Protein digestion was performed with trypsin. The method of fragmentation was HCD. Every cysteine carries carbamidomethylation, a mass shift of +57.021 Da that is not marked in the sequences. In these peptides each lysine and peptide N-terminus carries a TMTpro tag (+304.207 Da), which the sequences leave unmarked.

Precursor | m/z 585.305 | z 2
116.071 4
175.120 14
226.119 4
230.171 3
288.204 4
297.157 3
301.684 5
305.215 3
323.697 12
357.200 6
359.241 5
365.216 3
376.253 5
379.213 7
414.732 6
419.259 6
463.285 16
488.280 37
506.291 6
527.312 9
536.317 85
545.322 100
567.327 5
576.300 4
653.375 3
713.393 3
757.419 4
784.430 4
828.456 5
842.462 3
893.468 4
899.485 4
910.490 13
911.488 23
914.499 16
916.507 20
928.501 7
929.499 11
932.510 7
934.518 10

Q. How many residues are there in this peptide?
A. Residue count: 7.

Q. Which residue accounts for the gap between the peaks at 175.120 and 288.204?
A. The difference is 113.084, which corresponds to leucine or isoleucine (L/I), residue mass 113.084.

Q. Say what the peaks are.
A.
precursor-H3PO4++: 536.317
b2-H3PO4: 488.280
y1: 175.120
b1: 419.259
y3: 359.241
y5-NH3: 567.327
b5-H3PO4: 784.430
precursor-H2O++: 576.300
y2: 288.204
b4-H3PO4: 713.393
tag ion: 305.215
y6-H3PO4: 653.375
internal-PQA: 297.157

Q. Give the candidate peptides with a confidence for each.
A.
  NS(+79.97)PQALR, 99%

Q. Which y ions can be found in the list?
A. y1, y2 and y3.

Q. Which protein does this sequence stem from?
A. Serine/threonine-protein kinase TAO1 (Taok1, Q5F2E8), residues 964 to 970.

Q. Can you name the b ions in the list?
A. b1.

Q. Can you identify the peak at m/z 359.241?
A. m/z 359.241 represents y3, namely the last 3 residues (ALR), charge 1+.